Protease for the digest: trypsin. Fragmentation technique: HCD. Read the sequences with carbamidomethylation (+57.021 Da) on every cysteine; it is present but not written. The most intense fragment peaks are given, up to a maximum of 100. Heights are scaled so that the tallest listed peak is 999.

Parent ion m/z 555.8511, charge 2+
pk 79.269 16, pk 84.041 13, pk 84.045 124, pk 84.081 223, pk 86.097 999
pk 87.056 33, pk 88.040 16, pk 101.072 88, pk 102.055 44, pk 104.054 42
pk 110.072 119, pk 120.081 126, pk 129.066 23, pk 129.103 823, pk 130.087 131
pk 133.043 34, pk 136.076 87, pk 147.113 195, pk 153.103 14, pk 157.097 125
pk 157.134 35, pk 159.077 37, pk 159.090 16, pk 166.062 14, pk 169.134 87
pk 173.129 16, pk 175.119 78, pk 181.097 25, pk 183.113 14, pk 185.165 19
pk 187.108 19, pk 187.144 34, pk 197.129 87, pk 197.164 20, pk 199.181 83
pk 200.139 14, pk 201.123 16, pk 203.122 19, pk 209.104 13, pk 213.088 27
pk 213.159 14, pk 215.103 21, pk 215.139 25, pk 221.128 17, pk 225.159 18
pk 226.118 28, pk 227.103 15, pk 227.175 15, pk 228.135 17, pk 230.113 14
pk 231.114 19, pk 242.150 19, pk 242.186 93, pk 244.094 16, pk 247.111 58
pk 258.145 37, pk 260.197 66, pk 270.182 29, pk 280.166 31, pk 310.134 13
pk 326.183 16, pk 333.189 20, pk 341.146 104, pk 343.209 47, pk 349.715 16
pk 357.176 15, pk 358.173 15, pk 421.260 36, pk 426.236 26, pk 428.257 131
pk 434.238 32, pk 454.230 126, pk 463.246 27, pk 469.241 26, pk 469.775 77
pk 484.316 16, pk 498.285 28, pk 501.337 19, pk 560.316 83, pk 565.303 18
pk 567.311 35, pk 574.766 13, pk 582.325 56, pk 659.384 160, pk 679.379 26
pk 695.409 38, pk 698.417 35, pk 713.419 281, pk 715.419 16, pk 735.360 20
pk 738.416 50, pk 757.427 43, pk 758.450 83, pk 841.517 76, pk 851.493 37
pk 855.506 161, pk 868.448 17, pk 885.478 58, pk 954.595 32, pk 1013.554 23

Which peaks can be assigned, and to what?
m/z 147.11: y1
m/z 260.20: y2
m/z 501.34: y4
m/z 713.42: y6
m/z 841.52: y7
m/z 421.26: y7 2+
m/z 954.60: y8
m/z 157.10: b2
m/z 270.18: b3
m/z 738.42: b7
m/z 851.49: b8
m/z 130.09: y1-NH3
m/z 484.32: y4-NH3
m/z 695.41: y6-H2O
m/z 129.10: a2
m/z 242.19: a3
m/z 185.17: int(VI-CO)
m/z 199.18: int(LI-CO)
m/z 213.09: int(PD)
m/z 213.16: int(VI)
m/z 227.18: int(LI)
m/z 242.15: int(QL)
m/z 244.09: int(DQ)
m/z 341.15: int(PDQ)
m/z 357.18: int(DQL)
m/z 454.23: int(PDQL)
m/z 469.24: int(KPDQ)
m/z 567.31: int(PDQLI)
m/z 84.05: imm. Q-NH3
m/z 84.08: imm. K-NH3
m/z 86.10: imm. L/I
m/z 88.04: imm. D
m/z 101.07: imm. Q

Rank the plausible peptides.
- GVIKPDQLIK, 0.99
Apparently also in the isolation window: VGTPVVNIASR (2+), giving y1 175.12, b3 258.15, y3 333.19, y5 560.32, y6 659.38, y7 758.45, y8 855.51